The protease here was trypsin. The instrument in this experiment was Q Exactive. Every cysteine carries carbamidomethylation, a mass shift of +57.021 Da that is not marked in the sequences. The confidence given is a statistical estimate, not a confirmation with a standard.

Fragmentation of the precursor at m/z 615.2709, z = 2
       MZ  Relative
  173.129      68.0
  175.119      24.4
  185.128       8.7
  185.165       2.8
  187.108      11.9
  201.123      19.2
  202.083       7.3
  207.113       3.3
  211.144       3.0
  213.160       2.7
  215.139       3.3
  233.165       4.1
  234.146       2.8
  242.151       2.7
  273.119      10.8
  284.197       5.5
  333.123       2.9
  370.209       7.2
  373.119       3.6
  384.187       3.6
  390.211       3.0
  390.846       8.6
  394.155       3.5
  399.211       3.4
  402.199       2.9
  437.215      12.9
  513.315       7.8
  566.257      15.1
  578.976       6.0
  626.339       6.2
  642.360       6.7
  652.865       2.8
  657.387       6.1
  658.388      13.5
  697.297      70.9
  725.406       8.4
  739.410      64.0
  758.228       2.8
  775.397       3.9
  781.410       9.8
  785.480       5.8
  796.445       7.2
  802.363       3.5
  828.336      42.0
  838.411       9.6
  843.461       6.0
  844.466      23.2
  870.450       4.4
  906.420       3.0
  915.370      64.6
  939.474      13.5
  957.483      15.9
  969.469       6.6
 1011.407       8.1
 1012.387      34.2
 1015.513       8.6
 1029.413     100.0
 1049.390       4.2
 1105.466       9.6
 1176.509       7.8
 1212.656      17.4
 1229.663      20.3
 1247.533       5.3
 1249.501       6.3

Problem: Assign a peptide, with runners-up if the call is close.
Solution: SLNSMMEFDR, confident

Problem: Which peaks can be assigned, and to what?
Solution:
- 175.119: y1
- 437.215: y3
- 566.257: y4
- 697.297: y5
- 828.336: y6
- 915.370: y7
- 1029.413: y8
- 201.123: b2
- 402.199: b4
- 273.119: y2-17
- 1011.407: y8-18
- 1012.387: y8-17
- 384.187: b4-18
- 173.129: a2
- 202.083: NS internal
- 333.123: NSM internal

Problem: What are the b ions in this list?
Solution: b2 and b4.

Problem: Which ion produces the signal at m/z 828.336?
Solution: The ion observed at m/z 828.336 is y6. It represents the last 6 residues (MMEFDR), charge 1+.

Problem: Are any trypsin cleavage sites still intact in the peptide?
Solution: Count: 0.

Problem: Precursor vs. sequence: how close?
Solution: Error +4.6 ppm vs. calculated m/z 615.2681.